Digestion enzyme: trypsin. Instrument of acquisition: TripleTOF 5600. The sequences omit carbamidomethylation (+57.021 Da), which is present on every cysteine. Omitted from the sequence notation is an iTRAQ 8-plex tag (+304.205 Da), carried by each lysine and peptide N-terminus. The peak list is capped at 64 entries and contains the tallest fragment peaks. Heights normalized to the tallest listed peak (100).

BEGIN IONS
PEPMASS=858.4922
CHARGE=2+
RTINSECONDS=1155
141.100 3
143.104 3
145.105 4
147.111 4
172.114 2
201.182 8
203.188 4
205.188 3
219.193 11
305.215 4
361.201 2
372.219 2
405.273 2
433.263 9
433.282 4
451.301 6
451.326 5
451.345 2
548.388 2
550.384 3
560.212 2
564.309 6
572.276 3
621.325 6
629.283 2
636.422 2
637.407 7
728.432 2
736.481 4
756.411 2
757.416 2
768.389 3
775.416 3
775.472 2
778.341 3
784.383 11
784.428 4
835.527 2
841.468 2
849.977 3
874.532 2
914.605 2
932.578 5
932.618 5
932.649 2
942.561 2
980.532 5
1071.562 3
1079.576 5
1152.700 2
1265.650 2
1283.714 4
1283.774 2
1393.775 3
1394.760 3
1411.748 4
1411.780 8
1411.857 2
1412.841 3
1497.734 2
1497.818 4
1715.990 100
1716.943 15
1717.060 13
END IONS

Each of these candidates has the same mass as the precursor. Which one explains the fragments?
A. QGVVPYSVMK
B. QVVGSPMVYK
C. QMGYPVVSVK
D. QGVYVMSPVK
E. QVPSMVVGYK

QMGYPVVSVK, candidate C. Counting the matched b and y ions gives 3 for A, 4 for B, 13 for C, 4 for D and 3 for E.

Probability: 0.99
Annotation:
405.273 a1
433.263 b1
451.326 y1
550.384 y2
564.309 b2
621.325 b3
637.407 y3
736.481 y4
784.383 b4
849.977 prec-NH3(2+)
914.605 y6-H2O
932.618 y6
980.532 b6
1079.576 b7
1152.700 y8
1265.650 b9
1283.714 y9
1715.990 prec